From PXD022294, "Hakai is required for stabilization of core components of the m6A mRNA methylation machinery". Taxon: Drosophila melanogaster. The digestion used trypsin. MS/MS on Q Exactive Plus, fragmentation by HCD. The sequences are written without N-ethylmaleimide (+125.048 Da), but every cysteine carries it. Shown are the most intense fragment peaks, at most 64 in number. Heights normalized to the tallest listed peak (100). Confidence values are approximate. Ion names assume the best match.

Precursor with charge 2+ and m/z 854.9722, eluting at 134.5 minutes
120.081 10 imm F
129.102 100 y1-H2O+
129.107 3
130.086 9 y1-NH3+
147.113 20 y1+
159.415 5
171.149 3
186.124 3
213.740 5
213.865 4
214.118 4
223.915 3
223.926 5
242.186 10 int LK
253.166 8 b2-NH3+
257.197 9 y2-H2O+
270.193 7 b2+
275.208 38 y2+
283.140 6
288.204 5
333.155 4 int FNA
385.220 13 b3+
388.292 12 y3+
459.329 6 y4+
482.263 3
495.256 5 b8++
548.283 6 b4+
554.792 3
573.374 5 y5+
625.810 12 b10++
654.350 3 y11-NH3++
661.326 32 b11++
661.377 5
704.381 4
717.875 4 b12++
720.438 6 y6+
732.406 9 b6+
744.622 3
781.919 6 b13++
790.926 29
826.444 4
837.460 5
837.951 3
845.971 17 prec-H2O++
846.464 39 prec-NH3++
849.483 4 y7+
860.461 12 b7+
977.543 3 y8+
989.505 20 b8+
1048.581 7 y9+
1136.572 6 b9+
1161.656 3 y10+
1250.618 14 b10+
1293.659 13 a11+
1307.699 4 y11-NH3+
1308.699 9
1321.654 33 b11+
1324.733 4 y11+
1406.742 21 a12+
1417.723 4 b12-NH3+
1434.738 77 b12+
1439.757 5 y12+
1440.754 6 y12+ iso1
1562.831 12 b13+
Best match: LRDYLAQEFNALKK
Posterior probability: 99%
Modified residues: none
Elemental formula: C78H125N21O22
Mass error: -0.6 ppm
Bonds covered: 12 of 13
Order not fixed by the main ion series: L1-R2